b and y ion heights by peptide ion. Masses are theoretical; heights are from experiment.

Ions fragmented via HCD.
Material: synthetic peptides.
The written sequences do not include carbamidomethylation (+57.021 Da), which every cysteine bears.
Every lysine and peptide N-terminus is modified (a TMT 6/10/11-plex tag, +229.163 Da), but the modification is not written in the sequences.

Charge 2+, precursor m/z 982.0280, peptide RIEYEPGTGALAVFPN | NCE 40
133.061 | 12 y1
230.114 | 100 y2
377.182 | 12 y3
386.271 | 8 b1
499.355 | 1 b2
588.317 | 6 b8++
616.827 | 31 b9++
628.398 | 8 b3
652.346 | 44 b10++
708.888 | 10 b11++
744.406 | 4 b12++
791.461 | 4 b4
920.504 | 12 b5
1074.578 | 1 b7
1232.647 | 2 b9
1303.684 | 4 b10

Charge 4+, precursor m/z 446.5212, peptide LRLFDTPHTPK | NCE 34
237.168 | 29 y2++
250.181 | 4 b2++
287.692 | 3 y3++
306.723 | 1 b3++
343.254 | 1 b1
376.276 | 28 y1
380.258 | 2 b4++
403.903 | 16 b8+++
437.585 | 20 b9+++
437.771 | 51 b5++
455.271 | 1 y6++
469.936 | 2 b10+++
473.328 | 100 y2
488.295 | 92 b6++
499.355 | 1 b2
536.821 | 19 b7++
574.376 | 7 y3
605.351 | 14 b8++
874.535 | 2 b5
975.582 | 1 b6

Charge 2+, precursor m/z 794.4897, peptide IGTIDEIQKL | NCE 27
343.254 | 44 b1
400.276 | 10 b2
489.360 | 17 y2
501.323 | 12 b3
614.407 | 14 b4
617.418 | 14 y3
728.942 | 92 b9++
729.434 | 100 b5
730.502 | 11 y4
858.477 | 17 b6
859.545 | 54 y5
971.561 | 11 b7
974.572 | 17 y6
1087.656 | 6 y7
1099.620 | 7 b8
1245.725 | 25 y9

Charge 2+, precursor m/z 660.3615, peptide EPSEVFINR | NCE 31
175.119 | 15 y1
289.162 | 3 y2
359.213 | 47 b1
402.246 | 3 y3
456.266 | 1 b2
481.259 | 2 y8++
543.298 | 2 b3
549.314 | 4 y4
648.383 | 16 y5
672.340 | 26 b4
771.409 | 31 b5
777.425 | 2 y6
864.457 | 5 y7
918.477 | 33 b6
961.510 | 100 y8
1031.561 | 10 b7
1145.604 | 12 b8

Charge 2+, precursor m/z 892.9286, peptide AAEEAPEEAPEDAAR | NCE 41
175.119 | 55 y1
246.156 | 7 y2
301.207 | 46 b1
317.193 | 100 y3
372.244 | 30 b2
432.220 | 21 y4
501.287 | 46 b3
561.263 | 2 y5
630.330 | 73 b4
658.315 | 18 y6
701.367 | 49 b5
729.353 | 30 y7
798.419 | 2 b6
858.395 | 11 y8
927.462 | 11 b7
987.438 | 2 y9
1056.505 | 12 b8
1084.491 | 19 y10
1127.542 | 6 b9
1155.528 | 13 y11
1284.570 | 5 y12
1413.613 | 2 y13
1468.664 | 1 b12
1484.650 | 4 y14

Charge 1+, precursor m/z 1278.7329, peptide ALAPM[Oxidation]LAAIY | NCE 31
301.207 | 16 b1
414.291 | 42 b2
485.328 | 100 b3
582.381 | 3 b4
729.417 | 12 b5
794.412 | 9 y7
842.501 | 16 b6
913.538 | 29 b7
984.575 | 29 b8
1097.659 | 17 b9

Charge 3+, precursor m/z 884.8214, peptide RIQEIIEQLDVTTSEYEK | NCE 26
376.276 | 10 y1
505.318 | 10 y2
556.337 | 10 b7++
620.367 | 15 b8++
668.382 | 15 y3
676.909 | 15 b9++
734.422 | 45 b10++
783.956 | 30 b11++
797.424 | 10 y4
834.480 | 25 b12++
885.004 | 100 b13++
928.520 | 5 b14++
985.504 | 15 y6
993.041 | 10 b15++
1086.552 | 15 y7
1185.620 | 5 y8

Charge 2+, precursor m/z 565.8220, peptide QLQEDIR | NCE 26
175.119 | 3 y1
288.203 | 98 y2
358.229 | 2 b1
403.230 | 2 y3
471.313 | 2 b2
599.371 | 2 b3
660.331 | 1 y5
728.414 | 2 b4
773.415 | 2 y6
843.441 | 100 b5
956.525 | 3 b6

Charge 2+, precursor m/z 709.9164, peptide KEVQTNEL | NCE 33
261.145 | 2 y2
375.187 | 2 y3
472.302 | 37 b4++
476.235 | 2 y4
522.826 | 26 b5++
579.848 | 54 b6++
587.428 | 5 b1
604.294 | 1 y5
644.369 | 100 b7++
716.471 | 8 b2
815.539 | 7 b3
943.598 | 8 b4
1044.645 | 3 b5
1158.688 | 2 b6

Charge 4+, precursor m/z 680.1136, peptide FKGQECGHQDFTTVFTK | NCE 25
312.700 | 4 y3++
376.276 | 21 y1
468.248 | 2 b8+++
477.323 | 46 y2
510.934 | 13 b9+++
524.813 | 2 b5++
549.277 | 40 b10+++
598.300 | 39 b11+++
624.392 | 100 y3
631.982 | 37 b12+++
633.339 | 2 b7++
658.358 | 2 y9++
665.665 | 43 b13+++
698.688 | 28 b14+++
701.869 | 13 b8++
723.460 | 25 y4
747.710 | 15 b15+++
765.898 | 2 b9++
781.393 | 6 b16+++
823.411 | 4 b10++
824.508 | 18 y5
896.946 | 4 b11++
925.556 | 8 y6
947.470 | 2 b12++
997.993 | 3 b13++
1047.528 | 3 b14++
1072.624 | 2 y7
1187.651 | 2 y8

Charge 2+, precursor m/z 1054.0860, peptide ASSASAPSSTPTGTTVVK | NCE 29
301.207 | 13 b1
376.276 | 45 y1
388.239 | 9 b2
475.271 | 13 b3
475.344 | 26 y2
546.308 | 25 b4
574.413 | 11 y3
633.341 | 47 b5
675.460 | 11 y4
702.401 | 8 y12++
704.378 | 100 b6
737.919 | 2 y13++
776.508 | 5 y5
801.430 | 3 b7
833.529 | 11 y6
860.470 | 2 y16++
888.462 | 10 b8
934.577 | 3 y7
975.494 | 16 b9
1031.630 | 67 y8
1076.542 | 42 b10
1132.677 | 13 y9
1219.710 | 9 y10
1274.643 | 5 b12
1306.742 | 6 y11
1331.664 | 3 b13
1403.794 | 85 y12
1432.712 | 4 b14
1474.831 | 13 y13
1533.759 | 4 b15
1561.864 | 13 y14
1632.828 | 13 b16
1719.933 | 4 y16
1731.896 | 11 b17
1806.965 | 5 y17

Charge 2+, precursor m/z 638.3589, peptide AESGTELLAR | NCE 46
175.119 | 100 y1
246.156 | 16 y2
301.207 | 29 b1
359.240 | 9 y3
430.250 | 32 b2
472.324 | 26 y4
517.282 | 14 b3
574.303 | 27 b4
601.367 | 4 y5
675.351 | 42 b5
702.414 | 2 y6
759.436 | 4 y7
804.394 | 77 b6
846.468 | 13 y8
917.478 | 12 b7
975.511 | 4 y9
1030.562 | 1 b8

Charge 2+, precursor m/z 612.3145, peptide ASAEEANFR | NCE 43
175.119 | 100 y1
301.207 | 44 b1
322.187 | 23 y2
388.239 | 34 b2
436.230 | 8 y3
459.276 | 51 b3
507.267 | 49 y4
588.319 | 73 b4
636.310 | 23 y5
717.362 | 66 b5
765.353 | 5 y6
788.399 | 27 b6
836.390 | 5 y7
902.442 | 14 b7
923.422 | 14 y8

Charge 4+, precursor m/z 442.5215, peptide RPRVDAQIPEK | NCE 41
193.639 | 2 b1++
213.813 | 2 b3+++
285.178 | 69 b5+++
301.689 | 21 y3++
308.857 | 5 b6+++
320.216 | 5 b3++
351.544 | 16 b7+++
369.750 | 4 b4++
376.276 | 65 y1
386.271 | 5 b1
427.264 | 100 b5++
462.782 | 49 b6++
505.318 | 65 y2
515.293 | 2 y7++
526.812 | 66 b7++
583.354 | 2 b8++
602.371 | 83 y3
853.521 | 2 b5
924.558 | 3 b6